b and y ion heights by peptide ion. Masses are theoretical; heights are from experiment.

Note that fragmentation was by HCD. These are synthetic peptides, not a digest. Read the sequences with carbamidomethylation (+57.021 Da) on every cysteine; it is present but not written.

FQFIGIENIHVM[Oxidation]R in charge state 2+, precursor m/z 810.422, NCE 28
175.119	52	y1
276.134	999	b2
322.154	116	y2
421.223	124	y3
423.203	733	b3
536.287	90	b4
542.782	88	y9++
558.282	262	y4
593.308	91	b5
599.324	146	y10++
671.366	62	y5
672.858	406	y11++
706.392	51	b6
736.888	57	y12++
785.409	167	y6
835.435	31	b7
914.451	357	y7
949.478	24	b8
1027.535	150	y8
1062.562	48	b9
1084.557	928	y9
1197.641	310	y10
1199.621	72	b10
1298.689	55	b11
1344.709	345	y11
1445.725	19	b12

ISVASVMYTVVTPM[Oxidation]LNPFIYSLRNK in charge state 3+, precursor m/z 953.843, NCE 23
201.123	187	b2
300.192	88	b3
371.229	124	b4
626.346	92	y10++
780.436	82	y6
804.932	548	y13++
855.456	619	y14++
904.990	614	y15++
1005.048	792	y17++
1086.580	827	y18++
1137.641	159	y9
1152.100	999	y19++
1201.634	292	y20++
1245.150	572	y21++
1280.669	426	y22++
1330.203	87	y23++
1608.838	120	b15
1608.857	120	y13

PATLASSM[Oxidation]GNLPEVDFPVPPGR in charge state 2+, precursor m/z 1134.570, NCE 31
169.097	73	b2
175.119	60	y1
270.145	248	b3
329.193	106	y3
383.229	97	b4
426.246	999	y4
454.266	108	b5
541.298	35	b6
622.367	242	y6
769.436	332	y7
884.462	102	y8
946.430	52	b10
1059.514	130	b11
1209.626	341	y11
1322.710	63	y12
1493.775	80	y14